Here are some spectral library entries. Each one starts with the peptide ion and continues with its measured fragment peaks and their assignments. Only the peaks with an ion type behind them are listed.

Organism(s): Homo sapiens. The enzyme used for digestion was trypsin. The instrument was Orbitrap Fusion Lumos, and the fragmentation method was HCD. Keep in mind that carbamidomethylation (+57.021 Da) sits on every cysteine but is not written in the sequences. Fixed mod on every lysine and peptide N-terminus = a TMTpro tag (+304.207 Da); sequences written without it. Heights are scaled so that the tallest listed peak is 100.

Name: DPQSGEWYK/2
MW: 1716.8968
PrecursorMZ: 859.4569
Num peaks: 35
159.092 2 W immonium
226.118 4 internal-PQ
305.214 8 tag ion
313.150 2 internal-PQS
420.241 100 b1
451.320 29 y1
499.214 5 internal-PQSGE
517.295 1 b2
614.383 24 y2
617.358 3 a3
645.352 11 b3
649.838 5 y8^2
685.293 5 internal-PQSGEW
704.389 2 a4
714.373 2 b4-H2O
732.384 6 b4
771.394 1 b5-H2O
789.405 4 b5
800.462 22 y3
850.452 5 precursor-H2O^2
890.452 2 a6
911.497 1 y4-H2O
918.448 21 b6
929.504 6 y4
986.525 14 y5
1055.548 1 y6-H2O
1073.557 17 y6
1076.531 4 a7
1104.526 14 b7
1184.596 1 y7-NH3
1201.616 3 y7
1239.595 3 a8
1267.589 11 b8
1280.656 5 y8-H2O
1298.668 81 y8
How sure: 0.99